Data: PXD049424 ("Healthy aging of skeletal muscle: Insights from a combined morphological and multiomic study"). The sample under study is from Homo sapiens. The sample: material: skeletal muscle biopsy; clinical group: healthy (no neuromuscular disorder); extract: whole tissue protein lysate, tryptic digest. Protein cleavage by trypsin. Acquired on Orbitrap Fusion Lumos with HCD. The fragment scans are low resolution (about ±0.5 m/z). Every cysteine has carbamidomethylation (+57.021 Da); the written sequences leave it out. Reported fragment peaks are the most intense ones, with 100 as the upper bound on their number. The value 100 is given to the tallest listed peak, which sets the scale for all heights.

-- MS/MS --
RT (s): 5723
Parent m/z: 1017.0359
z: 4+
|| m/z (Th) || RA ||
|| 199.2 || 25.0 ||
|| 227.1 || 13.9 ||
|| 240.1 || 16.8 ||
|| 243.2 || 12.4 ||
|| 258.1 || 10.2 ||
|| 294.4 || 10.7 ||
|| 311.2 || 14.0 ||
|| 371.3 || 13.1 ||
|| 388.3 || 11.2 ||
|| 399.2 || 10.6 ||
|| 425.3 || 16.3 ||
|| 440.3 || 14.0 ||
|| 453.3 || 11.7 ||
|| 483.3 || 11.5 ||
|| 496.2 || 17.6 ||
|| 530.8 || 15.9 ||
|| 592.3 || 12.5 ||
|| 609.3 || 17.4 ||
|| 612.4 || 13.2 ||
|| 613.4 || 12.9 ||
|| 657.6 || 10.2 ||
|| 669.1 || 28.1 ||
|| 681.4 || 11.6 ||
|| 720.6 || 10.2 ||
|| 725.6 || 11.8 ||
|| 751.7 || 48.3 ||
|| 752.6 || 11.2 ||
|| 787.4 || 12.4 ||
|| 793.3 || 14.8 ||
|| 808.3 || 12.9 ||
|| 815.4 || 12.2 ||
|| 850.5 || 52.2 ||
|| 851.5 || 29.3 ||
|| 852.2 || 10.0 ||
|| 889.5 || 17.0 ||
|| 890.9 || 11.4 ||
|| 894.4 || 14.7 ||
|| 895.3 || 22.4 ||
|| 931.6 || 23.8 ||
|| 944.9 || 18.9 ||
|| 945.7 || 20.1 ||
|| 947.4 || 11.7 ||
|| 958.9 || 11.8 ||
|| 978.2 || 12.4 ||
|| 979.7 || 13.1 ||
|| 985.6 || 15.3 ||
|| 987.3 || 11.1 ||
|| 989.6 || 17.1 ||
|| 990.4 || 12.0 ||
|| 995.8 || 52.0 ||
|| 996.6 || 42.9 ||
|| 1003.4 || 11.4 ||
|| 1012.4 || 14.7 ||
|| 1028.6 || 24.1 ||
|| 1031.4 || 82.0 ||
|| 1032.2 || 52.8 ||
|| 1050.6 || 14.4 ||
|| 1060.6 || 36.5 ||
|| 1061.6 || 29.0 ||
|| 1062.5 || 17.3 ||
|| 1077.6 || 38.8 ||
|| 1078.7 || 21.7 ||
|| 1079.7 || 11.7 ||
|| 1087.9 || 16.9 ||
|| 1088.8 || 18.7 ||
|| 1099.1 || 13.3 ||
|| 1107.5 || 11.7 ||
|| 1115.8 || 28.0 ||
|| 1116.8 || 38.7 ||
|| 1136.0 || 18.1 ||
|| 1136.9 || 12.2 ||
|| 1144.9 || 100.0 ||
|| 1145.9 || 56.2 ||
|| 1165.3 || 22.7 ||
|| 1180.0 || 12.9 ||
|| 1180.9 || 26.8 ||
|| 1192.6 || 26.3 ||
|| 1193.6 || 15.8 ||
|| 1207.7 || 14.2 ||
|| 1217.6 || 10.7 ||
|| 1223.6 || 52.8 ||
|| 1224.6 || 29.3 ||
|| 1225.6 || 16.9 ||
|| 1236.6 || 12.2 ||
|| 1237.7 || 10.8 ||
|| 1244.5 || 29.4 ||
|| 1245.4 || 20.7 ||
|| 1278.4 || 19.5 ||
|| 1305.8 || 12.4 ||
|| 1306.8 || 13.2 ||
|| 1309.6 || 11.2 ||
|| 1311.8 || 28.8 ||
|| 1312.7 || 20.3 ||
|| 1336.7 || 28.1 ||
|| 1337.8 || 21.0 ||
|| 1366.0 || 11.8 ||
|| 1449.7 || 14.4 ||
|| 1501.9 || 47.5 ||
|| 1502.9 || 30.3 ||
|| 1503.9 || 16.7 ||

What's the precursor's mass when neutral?
(m/z − 1.00728) × 4 = 4064.114 Da.

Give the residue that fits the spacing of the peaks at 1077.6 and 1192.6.
The gap equals 115.0 and corresponds to aspartate (D), which has a residue mass of 115.0.

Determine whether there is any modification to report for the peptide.
None.

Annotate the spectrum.
y3 (440.3) | y7 (850.5) | y9 (1077.6) | y10 (1192.6) | y11 (1305.8) | y13 (1501.9) | y13^2 (751.7) | y14^2 (815.4) | y18^2 (995.8) | y19^2 (1031.4) | y20^2 (1087.9) | y22^2 (1144.9) | y24^2 (1244.5) | b6 (793.3) | b8 (989.6) | b9 (1060.6) | b10 (1223.6) | b11 (1336.7) | b12 (1449.7) | a2 (199.2) | y7 M+1 (851.5) | b8 M+1 (990.4) | b9 M+1 (1061.6) | y9 M+1 (1078.7) | y10 M+1 (1193.6) | b10 M+1 (1224.6) | b11 M+1 (1337.8) | y13 M+1 (1502.9)

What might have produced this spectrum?
LLYECNPVAYIIEQAGGLATTGTQPVLDVKPEAIHQR
Confidence: confident, 99%

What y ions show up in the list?
y3, y7, y9, y10, y11, y13, y14, y18, y19, y20, y22 and y24.

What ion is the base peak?
Assignment for m/z 1144.9: y22^2, i.e. the last 22 residues (GGLATTGTQPVLDVKPEAIHQR), charge 2+.

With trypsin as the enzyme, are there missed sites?
None were missed.